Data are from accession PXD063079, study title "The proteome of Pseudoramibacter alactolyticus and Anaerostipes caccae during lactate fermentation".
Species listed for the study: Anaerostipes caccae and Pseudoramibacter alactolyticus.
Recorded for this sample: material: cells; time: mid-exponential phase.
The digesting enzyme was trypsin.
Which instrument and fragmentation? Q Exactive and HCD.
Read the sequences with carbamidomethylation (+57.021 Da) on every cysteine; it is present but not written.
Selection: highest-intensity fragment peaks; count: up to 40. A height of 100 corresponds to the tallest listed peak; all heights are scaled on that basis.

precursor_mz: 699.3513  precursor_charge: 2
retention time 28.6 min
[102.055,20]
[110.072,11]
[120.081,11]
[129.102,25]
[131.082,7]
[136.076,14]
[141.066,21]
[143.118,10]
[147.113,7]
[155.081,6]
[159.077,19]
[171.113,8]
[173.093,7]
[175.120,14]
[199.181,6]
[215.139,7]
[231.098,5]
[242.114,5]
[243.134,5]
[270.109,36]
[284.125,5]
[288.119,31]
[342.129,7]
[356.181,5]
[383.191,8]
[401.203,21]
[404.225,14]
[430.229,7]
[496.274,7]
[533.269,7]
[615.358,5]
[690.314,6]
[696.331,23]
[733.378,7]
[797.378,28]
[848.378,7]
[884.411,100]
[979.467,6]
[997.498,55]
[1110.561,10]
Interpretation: GTELLSTYEAGTR
Probability: 99%
Mods: none | Theoretical neutral mass: 1396.6834 Da | Error: +3.3 ppm | Intensity explained: 73% | From protein: Dihydroorotate dehydrogenase B (NAD(+)), electron transfer subunit (pyrK, B0MGR0) | Location: 77-89 | Protein's organism: Anaerostipes caccae | Order not shown by the fragments: G1-T2, A10-T12
Labelled peaks: 175.120 y1 +R, 404.225 y4 +AGT, 533.269 y5 +E, 696.331 y6 +Y, 797.378 y7 +T, 884.411 y8 +S, 997.498 y9 +L, 159.077 b2 +GT, 288.119 b3 +E, 401.203 b4 +L, 141.066 b2-H2O, 270.109 b3-H2O, 383.191 b4-H2O, 496.274 b5-H2O, 131.082 a2, 215.139 int EL-CO, 231.098 int TE, 243.134 int EL, 102.055 immonium E, 136.076 immonium Y